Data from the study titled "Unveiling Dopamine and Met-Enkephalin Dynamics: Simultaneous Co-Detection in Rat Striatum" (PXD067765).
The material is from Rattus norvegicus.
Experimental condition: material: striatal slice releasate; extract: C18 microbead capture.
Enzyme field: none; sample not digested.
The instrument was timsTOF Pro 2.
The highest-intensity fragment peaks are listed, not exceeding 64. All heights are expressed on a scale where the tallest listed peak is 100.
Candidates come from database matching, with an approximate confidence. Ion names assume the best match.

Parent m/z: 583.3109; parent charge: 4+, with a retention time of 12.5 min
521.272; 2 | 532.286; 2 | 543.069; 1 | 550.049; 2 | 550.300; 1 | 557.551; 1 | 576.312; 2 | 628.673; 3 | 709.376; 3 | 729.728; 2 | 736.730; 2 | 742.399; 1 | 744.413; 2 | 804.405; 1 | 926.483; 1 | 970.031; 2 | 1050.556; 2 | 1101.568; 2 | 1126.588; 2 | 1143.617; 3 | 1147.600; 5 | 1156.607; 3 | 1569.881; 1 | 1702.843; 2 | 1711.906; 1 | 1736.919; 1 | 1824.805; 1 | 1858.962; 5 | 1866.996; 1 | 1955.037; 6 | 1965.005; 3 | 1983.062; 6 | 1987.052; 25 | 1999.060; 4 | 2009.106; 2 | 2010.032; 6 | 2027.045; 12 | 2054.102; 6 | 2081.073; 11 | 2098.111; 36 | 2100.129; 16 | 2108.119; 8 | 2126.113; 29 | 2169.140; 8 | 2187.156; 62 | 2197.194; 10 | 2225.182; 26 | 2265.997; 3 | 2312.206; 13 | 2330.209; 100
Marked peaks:
- y8, 804.405
- y11 +PVT, 1101.568
- y16, 1702.843
- y17 +R, 1858.962
- y18 +K, 1987.052
- y19 +L, 2100.129
- y19^2, 1050.556
- y20 +S, 2187.156
- y20^3, 729.728
- b18, 2027.045
- b19 +V, 2126.113
- b19^3, 709.376
- b20 +V, 2225.182
- b20^3, 742.399
- y20-18, 2169.140
- b8-18, 926.483
- b18-17, 2010.032
- b19-18, 2108.119
- a18, 1999.060
- a19, 2098.111
- a20, 2197.194
- precursor, 2330.209
Leading candidate: [Acetyl]-TSLKRSQTERPVTADRASVVS, probability 0.99
Modified residues: acetylation on the N-terminus; Chemical formula: C96H168N32O35; Calculated monoisotopic mass: 2329.2350 Da; Precursor error: -8.8 ppm; Intensity explained: 80%; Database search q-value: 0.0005; Residues whose order the peaks leave open: S6-R10, P11-T13, A14-S18